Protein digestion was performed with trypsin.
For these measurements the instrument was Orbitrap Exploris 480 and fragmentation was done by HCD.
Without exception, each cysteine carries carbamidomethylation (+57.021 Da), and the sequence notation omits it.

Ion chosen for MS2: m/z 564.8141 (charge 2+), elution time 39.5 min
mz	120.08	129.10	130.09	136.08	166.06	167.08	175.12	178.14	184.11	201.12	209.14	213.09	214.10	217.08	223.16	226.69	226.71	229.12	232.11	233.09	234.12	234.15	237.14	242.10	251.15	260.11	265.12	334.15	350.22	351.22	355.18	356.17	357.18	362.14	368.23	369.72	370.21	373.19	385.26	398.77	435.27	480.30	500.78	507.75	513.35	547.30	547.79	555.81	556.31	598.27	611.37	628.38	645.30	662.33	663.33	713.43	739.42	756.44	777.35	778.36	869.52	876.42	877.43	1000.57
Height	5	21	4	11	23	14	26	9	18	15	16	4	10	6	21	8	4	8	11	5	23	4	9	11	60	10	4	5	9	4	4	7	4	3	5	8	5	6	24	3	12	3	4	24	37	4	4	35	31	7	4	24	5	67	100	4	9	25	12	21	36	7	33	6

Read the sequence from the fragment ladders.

Precursor m/z = 564.8141, charge = 2+, neutral mass = 1127.614 Da.

For the y series, read from the C-terminus and start from water plus a proton (19.018):
y1 175.12: +156.10 = R
y3 385.26: +210.14 = possibly L/I + P
y4 513.35: +128.09 = K
y5 628.38: +115.03 = D
y6 756.44: +128.06 = Q
y7 869.52: +113.08 = L/I
y8 1000.57: +131.05 = M
The whole peptide (MH+) lies 128.05 above the last y ion, matching Q

b series from the N-terminal end, starting value H+ (1.007):
b2 260.11: +259.10 = possibly C(+57.02) + V, or M + Q
b3 373.19: +113.08 = L/I

So far the sequence reads QMLQDK<gap 210.14>R, with masses in place of the unread parts. Read L as L or I.

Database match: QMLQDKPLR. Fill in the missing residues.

The gap of 210.14 is PL, calculated 210.137.
Calculated mass 1127.612 Da; observed 1127.614 Da.

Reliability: 0.99
Labelled peaks:
- 175.12: y1
- 385.26: y3
- 513.35: y4
- 628.38: y5
- 756.44: y6
- 869.52: y7
- 435.27: y7²⁺
- 1000.57: y8
- 500.78: y8²⁺
- 260.11: b2
- 373.19: b3
- 368.23: y3-NH3
- 739.42: y6-NH3
- 369.72: y6-H2O²⁺
- 370.21: y6-NH3²⁺
- 242.10: b2-H2O
- 355.18: b3-H2O
- 356.17: b3-NH3
- 598.27: b5-H2O
- 232.11: a2
- 555.81: precursor-H2O²⁺
- 556.31: precursor-NH3²⁺
- 357.18: int. LQD